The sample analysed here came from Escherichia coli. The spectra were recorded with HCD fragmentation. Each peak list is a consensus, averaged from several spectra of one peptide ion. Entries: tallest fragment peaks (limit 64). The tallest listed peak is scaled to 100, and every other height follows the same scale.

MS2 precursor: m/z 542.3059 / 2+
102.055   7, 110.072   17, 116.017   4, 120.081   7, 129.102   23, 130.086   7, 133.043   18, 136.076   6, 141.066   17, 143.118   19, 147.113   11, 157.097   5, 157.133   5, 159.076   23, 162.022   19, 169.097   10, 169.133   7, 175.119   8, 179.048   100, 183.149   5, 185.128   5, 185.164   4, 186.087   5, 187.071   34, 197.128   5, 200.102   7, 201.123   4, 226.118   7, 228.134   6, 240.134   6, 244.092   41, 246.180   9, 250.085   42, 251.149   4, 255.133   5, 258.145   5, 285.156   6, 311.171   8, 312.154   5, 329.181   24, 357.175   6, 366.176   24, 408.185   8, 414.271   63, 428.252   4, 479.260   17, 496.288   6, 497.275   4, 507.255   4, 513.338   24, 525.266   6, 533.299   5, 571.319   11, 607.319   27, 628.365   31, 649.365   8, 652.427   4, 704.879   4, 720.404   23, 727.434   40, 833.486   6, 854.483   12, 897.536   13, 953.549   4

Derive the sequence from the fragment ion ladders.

Precursor neutral mass is 1082.597 Da (m/z 542.3059, charge state 2+).

From the C-terminus, the y series, with water plus one proton (19.018) as its origin:
y1 147.113: +128.095 = K
y2 246.180: +99.067 = V
y4 414.271: +168.091 = perhaps A + P (order unknown)
y5 513.338: +99.067 = V
y6 628.365: +115.027 = D
y7 727.434: +99.069 = V
y9 897.536: +170.102 = perhaps A + V, or G + L/I (order unknown)
What remains between the final y ion and the whole peptide (MH+)? 186.07 = perhaps W, or A + D, or E + G (order unknown)

The b ladder begins at 1.007 (a proton) and is read from the N-terminus:
b(n) 187.071: +186.064 = perhaps W, or A + D, or E + G (order unknown)
b(n) 244.092: +57.021 = G
b(n) 357.175: +113.083 = L/I

So far the sequence reads [186.064]GLVDV[168.091]VK, with masses in place of the unread parts. L = Leu or Ile.

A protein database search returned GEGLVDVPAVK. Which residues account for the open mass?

186.064 = GE (calculated 186.064)
168.091 = PA (calculated 168.090)
The whole peptide comes to 1082.597 Da, against 1082.597 measured.

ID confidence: high, 99%
Labelled peaks:
immonium E: 102.055
y1-H2O: 129.102
y1-NH3: 130.086
y1: 147.113
a2: 159.076
b2: 187.071
b3: 244.092
y2: 246.180
int. DVP: 312.154
a4: 329.181
b4: 357.175
y4: 414.271
y5: 513.338
parent-H2O++: 533.299
y6: 628.365
y7: 727.434
y9: 897.536